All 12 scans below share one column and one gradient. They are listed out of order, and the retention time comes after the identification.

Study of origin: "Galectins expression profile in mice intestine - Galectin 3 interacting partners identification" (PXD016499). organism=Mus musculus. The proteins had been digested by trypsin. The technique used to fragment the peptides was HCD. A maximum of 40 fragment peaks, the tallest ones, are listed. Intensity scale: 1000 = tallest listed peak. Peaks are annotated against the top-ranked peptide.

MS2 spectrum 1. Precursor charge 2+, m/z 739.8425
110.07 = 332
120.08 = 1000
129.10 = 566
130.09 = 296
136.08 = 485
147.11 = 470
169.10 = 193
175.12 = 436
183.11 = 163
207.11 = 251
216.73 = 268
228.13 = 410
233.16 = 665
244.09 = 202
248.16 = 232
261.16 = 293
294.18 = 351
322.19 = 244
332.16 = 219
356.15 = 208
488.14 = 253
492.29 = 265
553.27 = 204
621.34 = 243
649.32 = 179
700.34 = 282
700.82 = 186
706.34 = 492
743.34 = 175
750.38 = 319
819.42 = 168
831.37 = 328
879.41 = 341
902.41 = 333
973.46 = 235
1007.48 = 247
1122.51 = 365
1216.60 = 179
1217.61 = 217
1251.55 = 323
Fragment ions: 120.08: immonium F; 175.12: y1+; 228.13: b2+; 322.19: y2+; 492.29: y4+; 621.34: y5+; 750.38: y6+; 879.41: y7+; 1007.48: y8+; 1122.51: y9+; 1251.55: y10+
Ranking:
* INEDQEEEAVFR: 0.99
tR = 49.8 min

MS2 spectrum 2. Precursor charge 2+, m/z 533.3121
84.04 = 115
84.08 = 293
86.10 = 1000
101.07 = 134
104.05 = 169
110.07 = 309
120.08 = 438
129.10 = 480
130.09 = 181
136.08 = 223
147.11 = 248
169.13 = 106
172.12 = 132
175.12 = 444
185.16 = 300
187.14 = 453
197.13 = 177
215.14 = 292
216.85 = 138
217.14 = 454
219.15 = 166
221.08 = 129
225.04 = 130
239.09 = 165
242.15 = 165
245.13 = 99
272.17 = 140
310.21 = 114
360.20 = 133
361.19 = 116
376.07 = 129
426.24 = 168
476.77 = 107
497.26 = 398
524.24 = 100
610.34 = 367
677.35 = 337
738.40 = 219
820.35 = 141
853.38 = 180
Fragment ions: 84.04: immonium Q-NH3; 86.10: immonium L/I; 101.07: immonium Q; 110.07: immonium H; 175.12: y1+; 187.14: a2+; 197.13: b2-H2O+; 215.14: b2+; 242.15: internal LQ; 310.21: b3-H2O+; 360.20: y3+; 361.19: y6-NH3++; 426.24: y7++; 476.77: y8++; 497.26: y4+; 610.34: y5+; 738.40: y6+
Ranking:
* LTLQIHNAR: 0.99
tR = 32.5 min

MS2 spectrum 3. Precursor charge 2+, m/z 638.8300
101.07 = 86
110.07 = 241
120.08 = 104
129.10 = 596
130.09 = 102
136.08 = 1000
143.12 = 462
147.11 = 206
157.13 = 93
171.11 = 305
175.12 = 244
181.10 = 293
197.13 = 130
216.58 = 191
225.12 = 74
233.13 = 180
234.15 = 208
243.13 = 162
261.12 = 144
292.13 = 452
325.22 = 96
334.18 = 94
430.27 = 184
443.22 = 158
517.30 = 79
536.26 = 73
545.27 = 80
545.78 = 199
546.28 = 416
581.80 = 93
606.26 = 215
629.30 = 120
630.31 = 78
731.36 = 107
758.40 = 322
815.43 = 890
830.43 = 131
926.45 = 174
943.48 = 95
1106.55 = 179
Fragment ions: 101.07: immonium Q; 136.08: immonium Y; 143.12: a2+; 171.11: b2+; 197.13: internal PV; 234.15: y2+; 292.13: internal YQ; 325.22: internal PVK; 334.18: b3+; 430.27: y4+; 517.30: y5+; 545.27: y11-NH3++; 630.31: precursor-NH3++; 758.40: y8+; 815.43: y9+; 1106.55: y11+
Ranking:
* AVYQGPGSSPVKS: 0.99
tR = 34.7 min

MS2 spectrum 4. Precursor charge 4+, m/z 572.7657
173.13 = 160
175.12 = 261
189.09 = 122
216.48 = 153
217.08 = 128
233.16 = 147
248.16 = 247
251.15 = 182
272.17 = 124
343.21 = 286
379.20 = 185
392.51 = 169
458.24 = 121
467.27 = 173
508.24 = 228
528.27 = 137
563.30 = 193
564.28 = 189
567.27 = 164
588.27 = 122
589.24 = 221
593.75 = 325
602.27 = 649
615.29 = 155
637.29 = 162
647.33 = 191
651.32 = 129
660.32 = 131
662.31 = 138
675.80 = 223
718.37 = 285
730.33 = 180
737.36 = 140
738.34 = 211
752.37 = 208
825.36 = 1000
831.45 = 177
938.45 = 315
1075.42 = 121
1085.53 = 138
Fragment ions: 189.09: internal ST; 217.08: internal SE; 248.16: y2+; 379.20: y3+; 508.24: y4+; 567.27: y14+++; 589.24: b5+; 593.75: b10-NH3++; 602.27: b10++; 637.29: y5+; 675.80: b11++; 738.34: y6+; 825.36: y7+; 938.45: y8+; 1085.53: y9+
Ranking:
* KSEEDGKEYHFISTEEMTK: 0.99
tR = 38.2 min

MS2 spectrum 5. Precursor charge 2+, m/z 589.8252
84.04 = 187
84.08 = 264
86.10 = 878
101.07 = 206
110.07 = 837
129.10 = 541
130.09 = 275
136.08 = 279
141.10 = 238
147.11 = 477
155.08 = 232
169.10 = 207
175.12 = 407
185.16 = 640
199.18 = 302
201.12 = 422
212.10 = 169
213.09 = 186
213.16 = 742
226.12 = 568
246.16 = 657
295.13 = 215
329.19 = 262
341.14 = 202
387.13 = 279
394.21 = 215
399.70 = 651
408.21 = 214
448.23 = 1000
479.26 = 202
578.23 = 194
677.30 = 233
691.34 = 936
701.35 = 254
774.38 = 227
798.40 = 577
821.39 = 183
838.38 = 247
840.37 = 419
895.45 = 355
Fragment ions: 84.04: immonium E-H2O; 84.08: immonium K-NH3; 86.10: immonium L/I; 101.07: immonium Q; 129.10: y1-H2O+; 130.09: y1-NH3+; 147.11: y1+; 185.16: a2+; 213.16: b2+; 399.70: y7++; 448.23: y8++; 701.35: y6+; 798.40: y7+; 895.45: y8+
Ranking:
* VLAPPPEEAQK: 0.99
tR = 34.0 min

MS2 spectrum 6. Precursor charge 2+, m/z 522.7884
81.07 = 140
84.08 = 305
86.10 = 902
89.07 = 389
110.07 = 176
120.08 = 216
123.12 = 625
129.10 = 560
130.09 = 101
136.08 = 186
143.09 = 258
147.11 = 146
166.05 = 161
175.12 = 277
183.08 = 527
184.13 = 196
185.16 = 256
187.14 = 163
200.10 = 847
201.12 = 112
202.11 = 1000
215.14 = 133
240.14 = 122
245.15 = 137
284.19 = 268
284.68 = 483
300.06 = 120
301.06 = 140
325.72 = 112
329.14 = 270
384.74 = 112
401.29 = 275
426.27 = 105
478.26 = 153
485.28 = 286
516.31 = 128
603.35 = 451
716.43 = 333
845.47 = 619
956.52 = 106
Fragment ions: 86.10: immonium L/I; 175.12: y1+; 183.08: b2-NH3+; 200.10: b2+; 201.12: internal LS; 329.14: b3+; 401.29: y3+; 478.26: y8-H2O++; 516.31: y4+; 603.35: y5+; 716.43: y6+; 845.47: y7+
Ranking:
* AQELSDLLR: 0.99
tR = 60.0 min

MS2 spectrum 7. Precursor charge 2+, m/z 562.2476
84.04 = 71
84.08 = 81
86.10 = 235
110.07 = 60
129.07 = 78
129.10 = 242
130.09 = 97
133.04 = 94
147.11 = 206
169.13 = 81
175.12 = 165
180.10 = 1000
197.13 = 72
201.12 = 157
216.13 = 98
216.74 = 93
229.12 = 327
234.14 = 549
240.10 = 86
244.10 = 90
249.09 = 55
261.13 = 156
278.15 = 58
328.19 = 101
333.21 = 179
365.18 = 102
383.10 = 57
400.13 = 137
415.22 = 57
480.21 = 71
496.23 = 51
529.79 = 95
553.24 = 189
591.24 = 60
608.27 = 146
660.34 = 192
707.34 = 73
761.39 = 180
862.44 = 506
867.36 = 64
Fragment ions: 84.04: immonium Q-NH3; 84.08: immonium K-NH3; 129.10: y1-H2O+; 130.09: y1-NH3+; 133.04: immonium C(cam); 147.11: y1+; 240.10: b2-NH3+; 261.13: y2-NH3+; 278.15: y2+; 365.18: y3+; 400.13: b3-NH3+; 480.21: y4+; 553.24: precursor-H2O++; 591.24: y5-NH3+; 608.27: y5+; 707.34: y6+; 867.36: y7+
Ranking:
* QQC(+57.02)VQDSMK: 0.99
tR = 22.4 min

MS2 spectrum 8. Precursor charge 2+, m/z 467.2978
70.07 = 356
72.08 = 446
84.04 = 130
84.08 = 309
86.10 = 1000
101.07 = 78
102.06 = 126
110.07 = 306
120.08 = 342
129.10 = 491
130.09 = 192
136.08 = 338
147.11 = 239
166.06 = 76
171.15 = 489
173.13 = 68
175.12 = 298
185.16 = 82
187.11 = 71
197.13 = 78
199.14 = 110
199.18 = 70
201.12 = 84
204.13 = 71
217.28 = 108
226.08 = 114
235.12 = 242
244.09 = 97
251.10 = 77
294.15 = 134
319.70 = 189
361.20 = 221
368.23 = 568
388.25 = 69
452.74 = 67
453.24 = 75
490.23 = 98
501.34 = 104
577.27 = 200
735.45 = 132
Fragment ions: 70.07: immonium P; 72.08: immonium V; 84.08: immonium K-NH3; 86.10: immonium L/I; 110.07: immonium H; 129.10: y1-H2O+; 130.09: y1-NH3+; 147.11: y1+; 171.15: a2+; 187.11: y2-NH3+; 197.13: internal VP; 199.14: b2+; 204.13: y2+; 235.12: internal PH; 319.70: y6++; 368.23: y7++; 388.25: y4+; 501.34: y5+; 735.45: y7+
Ranking:
* VVPHLALGK: 0.99
tR = 38.2 min

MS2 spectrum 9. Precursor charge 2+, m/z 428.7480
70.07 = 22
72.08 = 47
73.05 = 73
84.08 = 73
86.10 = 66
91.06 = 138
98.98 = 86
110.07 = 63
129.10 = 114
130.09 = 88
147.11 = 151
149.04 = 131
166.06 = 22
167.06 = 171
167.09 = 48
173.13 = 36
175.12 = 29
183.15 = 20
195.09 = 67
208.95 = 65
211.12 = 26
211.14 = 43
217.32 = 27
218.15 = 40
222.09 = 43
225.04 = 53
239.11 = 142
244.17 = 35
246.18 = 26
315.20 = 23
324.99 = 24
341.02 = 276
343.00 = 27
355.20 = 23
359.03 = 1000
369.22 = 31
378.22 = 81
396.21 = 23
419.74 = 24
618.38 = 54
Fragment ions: 72.08: immonium V; 84.08: immonium K-NH3; 86.10: immonium L/I; 110.07: immonium H; 129.10: y1-H2O+; 130.09: y1-NH3+; 147.11: y1+; 211.12: a2+; 239.11: b2+; 246.18: y2+; 369.22: y7-H2O++; 378.22: y7++; 419.74: precursor-H2O++; 618.38: y6+
Ranking:
* THSLATVK: 0.99
tR = 19.4 min

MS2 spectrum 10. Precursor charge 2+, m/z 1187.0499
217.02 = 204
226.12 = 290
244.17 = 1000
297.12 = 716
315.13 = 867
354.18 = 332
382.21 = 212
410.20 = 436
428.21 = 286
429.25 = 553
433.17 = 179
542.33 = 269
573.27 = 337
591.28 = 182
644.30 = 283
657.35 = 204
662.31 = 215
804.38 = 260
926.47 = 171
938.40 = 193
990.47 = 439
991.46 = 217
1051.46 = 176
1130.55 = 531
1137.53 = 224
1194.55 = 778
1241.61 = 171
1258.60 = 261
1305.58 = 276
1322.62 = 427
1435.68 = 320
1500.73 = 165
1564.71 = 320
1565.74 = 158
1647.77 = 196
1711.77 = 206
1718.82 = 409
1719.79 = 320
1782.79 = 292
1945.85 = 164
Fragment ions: 226.12: internal QP; 244.17: y2+; 297.12: b3-H2O+; 315.13: b3+; 410.20: b4-H2O+; 428.21: b4+; 429.25: y4+; 433.17: internal M(+15.99)DIG; 542.33: y5+; 573.27: b5-H2O+; 591.28: b5+; 644.30: b6-H2O+; 657.35: y6+; 662.31: b6+; 804.38: y7+; 926.47: y8-CH4SO+; 938.40: b8+; 990.47: y8+; 1051.46: b9+; 1130.55: y10-CH4SO+; 1137.53: y9+; 1194.55: y10+; 1305.58: y11-NH3+; 1322.62: y11+; 1435.68: y12+; 1500.73: y13-CH4SO+; 1564.71: y13+; 1647.77: y14-CH4SO+; 1711.77: y14+; 1718.82: y15-CH4SO+; 1782.79: y15+; 1945.85: y16+
Ranking:
* EGQLYAM(+15.99)ELQGFWM(+15.99)DIGQPK: 0.99
tR = 94.0 min

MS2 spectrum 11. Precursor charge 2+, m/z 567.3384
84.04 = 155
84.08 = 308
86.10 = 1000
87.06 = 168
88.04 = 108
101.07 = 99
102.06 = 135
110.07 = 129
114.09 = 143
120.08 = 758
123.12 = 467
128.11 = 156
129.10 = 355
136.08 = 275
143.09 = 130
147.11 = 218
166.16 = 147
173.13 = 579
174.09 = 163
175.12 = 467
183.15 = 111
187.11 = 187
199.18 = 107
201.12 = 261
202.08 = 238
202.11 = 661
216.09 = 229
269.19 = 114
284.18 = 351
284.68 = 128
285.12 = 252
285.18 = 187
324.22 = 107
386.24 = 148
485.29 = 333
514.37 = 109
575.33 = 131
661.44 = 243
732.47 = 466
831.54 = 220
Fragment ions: 86.10: immonium L/I; 87.06: a1+; 120.08: immonium F; 174.09: a2+; 175.12: y1+; 202.08: b2+; 285.12: b3-H2O+; 514.37: y4+; 661.44: y5+; 732.47: y6+; 831.54: y7+
Ranking:
* NSTVAFLLLR: 0.99
tR = 77.7 min

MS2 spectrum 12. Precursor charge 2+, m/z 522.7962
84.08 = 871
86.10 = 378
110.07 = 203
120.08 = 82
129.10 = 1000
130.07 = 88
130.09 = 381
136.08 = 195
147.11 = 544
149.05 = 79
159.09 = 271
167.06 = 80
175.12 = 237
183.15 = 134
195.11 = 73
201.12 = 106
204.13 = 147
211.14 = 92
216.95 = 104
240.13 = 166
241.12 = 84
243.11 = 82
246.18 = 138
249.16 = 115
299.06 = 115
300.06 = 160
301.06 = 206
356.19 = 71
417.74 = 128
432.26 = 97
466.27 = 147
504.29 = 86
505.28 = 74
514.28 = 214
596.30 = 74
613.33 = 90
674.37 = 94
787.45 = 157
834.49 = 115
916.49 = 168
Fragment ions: 84.08: immonium K-NH3; 86.10: immonium L/I; 129.10: y1-H2O+; 130.09: y1-NH3+; 147.11: y1+; 159.09: immonium W; 240.13: b2-H2O+; 241.12: b2-NH3+; 246.18: y2+; 356.19: internal INQ; 432.26: y3+; 514.28: precursor-NH3++; 596.30: b5-NH3+; 613.33: b5+; 674.37: y5+; 787.45: y6+; 916.49: y7+
Ranking:
* KEINQWVK: 0.99
tR = 28.6 min